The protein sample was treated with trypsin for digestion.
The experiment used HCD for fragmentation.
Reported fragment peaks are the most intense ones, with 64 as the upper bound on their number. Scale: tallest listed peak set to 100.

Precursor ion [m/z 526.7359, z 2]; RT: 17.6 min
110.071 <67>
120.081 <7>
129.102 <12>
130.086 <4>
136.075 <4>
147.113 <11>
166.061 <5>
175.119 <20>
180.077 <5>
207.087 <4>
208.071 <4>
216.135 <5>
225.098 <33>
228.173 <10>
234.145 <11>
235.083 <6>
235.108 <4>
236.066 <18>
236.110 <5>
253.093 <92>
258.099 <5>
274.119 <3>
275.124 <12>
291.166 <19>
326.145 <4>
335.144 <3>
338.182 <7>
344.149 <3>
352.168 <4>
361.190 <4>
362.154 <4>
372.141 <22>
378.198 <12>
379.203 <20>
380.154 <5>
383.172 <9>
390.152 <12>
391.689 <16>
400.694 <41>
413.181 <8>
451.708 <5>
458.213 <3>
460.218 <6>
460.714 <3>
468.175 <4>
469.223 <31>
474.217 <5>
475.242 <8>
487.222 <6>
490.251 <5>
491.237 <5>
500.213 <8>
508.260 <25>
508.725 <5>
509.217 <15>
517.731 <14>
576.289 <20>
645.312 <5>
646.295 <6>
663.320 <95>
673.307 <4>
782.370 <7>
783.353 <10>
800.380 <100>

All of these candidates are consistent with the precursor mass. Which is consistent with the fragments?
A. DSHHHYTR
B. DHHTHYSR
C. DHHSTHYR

C.

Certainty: very strong, 99%
Fragment ions: {"110.07": "imm(H)", "136.08": "imm(Y)", "175.12": "y1", "225.10": "a2", "235.08": "b2-H2O", "253.09": "b2", "275.12": "int(HH)", "326.15": "int(HST)", "338.18": "y2", "362.15": "a3", "372.14": "b3-H2O", "390.15": "b3", "391.69": "y6-H2O++", "400.69": "y6++", "458.21": "y3-NH3", "460.22": "y7-H2O++", "460.71": "y7-NH3++", "469.22": "y7++", "475.24": "y3", "517.73": "precursor-H2O++", "576.29": "y4", "645.31": "y5-H2O", "646.30": "y5-NH3", "663.32": "y5", "782.37": "y6-H2O", "783.35": "y6-NH3", "800.38": "y6"}